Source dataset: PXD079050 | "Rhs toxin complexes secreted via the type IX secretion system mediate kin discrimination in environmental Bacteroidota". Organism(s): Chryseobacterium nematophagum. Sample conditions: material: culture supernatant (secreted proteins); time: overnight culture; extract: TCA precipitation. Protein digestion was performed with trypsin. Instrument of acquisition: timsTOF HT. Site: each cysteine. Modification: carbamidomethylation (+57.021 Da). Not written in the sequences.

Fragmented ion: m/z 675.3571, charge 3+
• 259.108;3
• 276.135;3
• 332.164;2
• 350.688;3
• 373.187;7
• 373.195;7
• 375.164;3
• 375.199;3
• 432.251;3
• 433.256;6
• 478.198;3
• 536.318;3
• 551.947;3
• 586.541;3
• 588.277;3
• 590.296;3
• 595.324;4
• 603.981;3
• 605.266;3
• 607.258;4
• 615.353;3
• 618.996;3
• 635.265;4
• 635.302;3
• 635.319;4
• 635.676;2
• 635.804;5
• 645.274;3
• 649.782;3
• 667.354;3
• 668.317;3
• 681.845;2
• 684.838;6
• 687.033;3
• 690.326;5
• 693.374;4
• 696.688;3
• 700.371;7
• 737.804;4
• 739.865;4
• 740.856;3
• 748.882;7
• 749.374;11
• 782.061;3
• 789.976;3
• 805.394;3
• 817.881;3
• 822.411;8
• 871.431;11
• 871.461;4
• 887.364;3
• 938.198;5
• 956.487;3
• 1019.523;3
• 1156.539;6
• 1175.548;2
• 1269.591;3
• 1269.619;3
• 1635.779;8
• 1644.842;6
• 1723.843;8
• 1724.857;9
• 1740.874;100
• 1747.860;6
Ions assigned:
| m/z | ion |
|---|---|
| 432.251 | y3 |
| 595.324 | y4 |
| 1156.539 | y9 |
| 1269.619 | y10 |
| 635.319 | y10++ |
| 684.838 | y11++ |
| 748.882 | y12++ |
| 822.411 | y13++ |
| 1740.874 | y14 |
| 739.865 | y12-H2O++ |
| 1723.843 | y14-NH3 |
| 276.135 | int. FQ |
| 373.187 | int. PFQ |
| 700.371 | int. PFQVID |
| 1724.857 | y14-NH3 isotope |
Peptide call: LGIPFQVIDMSDLYKER, confident
Modified residues: none
Molecular formula: C92H146N22O27S
Monoisotopic mass: 2023.0448 Da
Explained intensity: 49%
Order not fixed by the main ion series: L1-I3, D9-L13, K15-R17